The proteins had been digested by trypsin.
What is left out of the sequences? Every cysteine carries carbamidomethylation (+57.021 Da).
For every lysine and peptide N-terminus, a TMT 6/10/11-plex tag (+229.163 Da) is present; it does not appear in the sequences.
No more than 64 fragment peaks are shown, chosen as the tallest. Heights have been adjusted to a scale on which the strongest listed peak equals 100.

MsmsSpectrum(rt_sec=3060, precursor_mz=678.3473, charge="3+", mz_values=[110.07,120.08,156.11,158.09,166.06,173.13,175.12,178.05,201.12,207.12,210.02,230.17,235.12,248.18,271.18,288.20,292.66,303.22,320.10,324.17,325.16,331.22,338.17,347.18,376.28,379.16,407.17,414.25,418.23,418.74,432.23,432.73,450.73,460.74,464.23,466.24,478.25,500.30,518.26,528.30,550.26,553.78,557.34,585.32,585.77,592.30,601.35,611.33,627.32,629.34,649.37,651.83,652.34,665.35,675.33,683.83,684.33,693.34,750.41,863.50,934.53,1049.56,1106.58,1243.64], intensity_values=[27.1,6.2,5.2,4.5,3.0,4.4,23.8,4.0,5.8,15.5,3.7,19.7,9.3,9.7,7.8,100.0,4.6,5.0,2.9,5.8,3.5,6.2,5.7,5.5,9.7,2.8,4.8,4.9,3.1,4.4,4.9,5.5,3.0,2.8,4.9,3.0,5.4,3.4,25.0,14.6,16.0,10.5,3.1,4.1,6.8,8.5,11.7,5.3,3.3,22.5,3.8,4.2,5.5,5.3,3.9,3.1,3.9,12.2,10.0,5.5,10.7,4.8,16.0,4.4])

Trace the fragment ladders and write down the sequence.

The precursor appears at m/z 678.3473 with charge 3+; its neutral mass is 2032.020 Da.

y series, read from the C-terminus, beginning at water plus a proton (19.018):
y1 175.12: +156.10 = R
y2 288.20: +113.08 = L/I
y ion 649.37: +361.17 = a gap of unknown composition
y ion 750.41: +101.04 = T
y ion 863.50: +113.09 = L/I
y ion 934.53: +71.03 = A
y ion 1049.56: +115.03 = D
y ion 1106.58: +57.02 = G
y ion 1243.64: +137.06 = H
MH+ minus the last y ion: 789.39 = a gap of unknown composition

b ladder, read from the N-terminal end, beginning with a proton (1.007):
b1 331.22: +330.21 = T with the terminal +229.16
b2 478.25: +147.03 = M(+15.99)
b3 592.30: +114.05 = N
b4 693.34: +101.04 = T

Between the cleavages of b 693.34 and y 1243.64, by the precursor mass: 97.05 = P

Combined: TM(ox)NTPHGDALT[361.17 Da]LR. These steps give only the mass of each gap. L is written for L/I.

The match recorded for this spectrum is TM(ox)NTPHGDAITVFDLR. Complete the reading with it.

361.17 = VFD (calculated 361.164)
The whole peptide comes to 2032.025 Da, against 2032.020 measured.

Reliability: almost certain
Peak labels: 110.07 is immonium H, 120.08 is immonium F, 158.09 is y1-NH3, 173.13 is int(TV-CO), 175.12 is y1, 201.12 is int(TV), 207.12 is int(PH-CO), 230.17 is whole tag, 235.12 is int(PH), 271.18 is y2-NH3, 288.20 is y2, 303.22 is a1, 331.22 is b1, 407.17 is int(PHGD), 414.25 is b2-CH4SO, 464.23 is b6++, 478.25 is b2, 528.30 is b3-CH4SO, 550.26 is b8++, 585.77 is b9++, 592.30 is b3, 629.34 is b4-CH4SO, 649.37 is y5, 665.35 is a4, 675.33 is b4-H2O, 683.83 is b11-H2O++, 684.33 is b11-H2O++ M+1, 693.34 is b4, 750.41 is y6, 863.50 is y7, 934.53 is y8, 1049.56 is y9, 1106.58 is y10, 1243.64 is y11